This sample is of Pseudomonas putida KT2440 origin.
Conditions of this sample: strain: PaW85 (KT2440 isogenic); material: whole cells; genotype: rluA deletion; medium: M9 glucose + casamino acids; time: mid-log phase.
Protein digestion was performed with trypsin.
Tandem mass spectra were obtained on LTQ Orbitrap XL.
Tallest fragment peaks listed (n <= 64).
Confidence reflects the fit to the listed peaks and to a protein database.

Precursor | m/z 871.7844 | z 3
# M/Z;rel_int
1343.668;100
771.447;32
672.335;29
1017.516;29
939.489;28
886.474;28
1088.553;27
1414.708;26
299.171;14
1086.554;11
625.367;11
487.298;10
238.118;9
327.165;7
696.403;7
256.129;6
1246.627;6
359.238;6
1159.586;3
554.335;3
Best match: QAVIAAAAGADFIAPSAAMDGQVQAIR
ID confidence: 99%
Other candidates: none found
Monoisotopic mass: 2612.3381 Da
Precursor error: -2.6 ppm
Protein match: Delta-aminolevulinic acid dehydratase (hemB, Q88IT6)
Position in protein: 152-178
Organism: Pseudomonas putida
Observed mass: 2612.331 Da
Order taken from the database: Q1-V3, I4-A6, G9-D11, G21-V23, A25-R27
Fragment annotation: 359.238: y3, 487.298: y4, 771.447: y7, 886.474: y8, 1017.516: y9, 1088.553: y10, 1159.586: y11, 1246.627: y12, 1343.668: y13, 672.335: y13++, 1414.708: y14, 299.171: b3, 554.335: b6, 625.367: b7, 696.403: b8, 939.489: b11, 1086.554: b12, 238.118: APS-H2O internal, 256.129: APS internal, 327.165: APSA internal